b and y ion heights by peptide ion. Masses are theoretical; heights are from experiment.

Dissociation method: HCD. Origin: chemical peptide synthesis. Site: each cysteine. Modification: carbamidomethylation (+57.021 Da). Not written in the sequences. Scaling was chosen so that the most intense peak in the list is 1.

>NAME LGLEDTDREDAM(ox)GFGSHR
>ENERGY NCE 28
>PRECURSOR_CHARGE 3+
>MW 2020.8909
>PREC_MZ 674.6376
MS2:
869.858,"1.000" <y15++>
954.911,"0.920" <y17++>
805.337,"0.800" <y14++>
747.823,"0.320" <y13++>
660.321,"0.290" <y6>
926.400,"0.270" <y16++>
456.231,"0.220" <y4>
171.113,"0.190" <b2>
284.197,"0.130" <b3>
175.119,"0.120" <y1>
697.299,"0.120" <y12++>
639.786,"0.100" <y11++>
603.300,"0.090" <y5>
878.394,"0.090" <y8>
439.701,"0.080" <y8++>
404.182,"0.070" <y7++>
608.278,"0.060" <b11++>
1144.512,"0.060" <b10>
413.239,"0.050" <b4>
807.357,"0.050" <y7>
572.759,"0.040" <b10++>
1215.549,"0.040" <b11>
330.664,"0.030" <y6++>
399.210,"0.030" <y3>
528.266,"0.030" <b5>
681.796,"0.030" <b12++>
302.154,"0.020" <y5++>
312.178,"0.020" <y2>
1029.485,"0.020" <b9>
629.314,"0.010" <b6>
710.306,"0.010" <b13++>
744.341,"0.010" <b7>
924.397,"0.010" <b17++>
993.421,"0.010" <y9>
1362.584,"0.010" <b12>

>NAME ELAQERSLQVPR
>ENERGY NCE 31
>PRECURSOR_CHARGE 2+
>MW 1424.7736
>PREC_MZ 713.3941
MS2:
648.873,"1.000" <y11++>
1154.616,"0.560" <b10>
272.172,"0.540" <y2>
428.262,"0.380" <y7++>
699.415,"0.300" <y6>
1055.548,"0.260" <b9>
175.119,"0.200" <y1>
243.134,"0.150" <b2>
1251.669,"0.110" <b11>
371.240,"0.100" <y3>
727.373,"0.090" <b6>
927.489,"0.090" <b8>
592.331,"0.080" <y10++>
612.383,"0.080" <y5>
499.299,"0.070" <y4>
492.783,"0.060" <y8++>
314.171,"0.040" <b3>
528.278,"0.040" <b9++>
814.405,"0.030" <b7>

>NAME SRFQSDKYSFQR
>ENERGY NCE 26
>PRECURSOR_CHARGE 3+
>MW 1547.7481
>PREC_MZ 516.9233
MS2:
537.278,"1.000" <y4>
700.341,"0.714" <y5>
721.326,"0.571" <b6>
414.722,"0.428" <y6++>
506.746,"0.428" <b8++>
350.674,"0.286" <y5++>
450.246,"0.286" <y3>
519.267,"0.143" <b4>
849.421,"0.143" <b7>

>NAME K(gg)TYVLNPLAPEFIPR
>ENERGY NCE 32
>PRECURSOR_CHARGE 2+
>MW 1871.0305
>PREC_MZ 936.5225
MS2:
1039.594,"1.000" <y9>
1153.636,"0.520" <y10>
1266.720,"0.450" <y11>
758.420,"0.440" <y6>
1365.789,"0.170" <y12>
829.457,"0.160" <y7>
1528.852,"0.150" <y13>
606.325,"0.120" <b4>
272.172,"0.110" <y2>
719.409,"0.110" <b5>
507.256,"0.100" <b3>
833.452,"0.090" <b6>
344.193,"0.060" <b2>
532.324,"0.060" <y4>
942.541,"0.060" <y8>
1114.625,"0.040" <b9>
1629.900,"0.040" <y14>
385.256,"0.030" <y3>
175.119,"0.020" <y1>
1043.588,"0.020" <b8>

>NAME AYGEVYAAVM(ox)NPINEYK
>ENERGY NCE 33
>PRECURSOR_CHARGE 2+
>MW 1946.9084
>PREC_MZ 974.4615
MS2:
763.398,"1.000" <y6>
235.108,"0.550" <b2>
421.172,"0.480" <b4>
1194.582,"0.430" <y10>
553.262,"0.410" <y4>
292.129,"0.400" <b3>
877.441,"0.400" <y7>
1024.477,"0.350" <y8>
1265.620,"0.340" <y11>
1428.683,"0.300" <y12>
310.176,"0.260" <y2>
520.240,"0.250" <b5>
1123.545,"0.250" <y9>
439.219,"0.120" <y3>
147.113,"0.110" <y1>
825.378,"0.100" <b8>
754.341,"0.090" <b7>
683.304,"0.080" <b6>
1527.751,"0.070" <y13>
924.446,"0.020" <b9>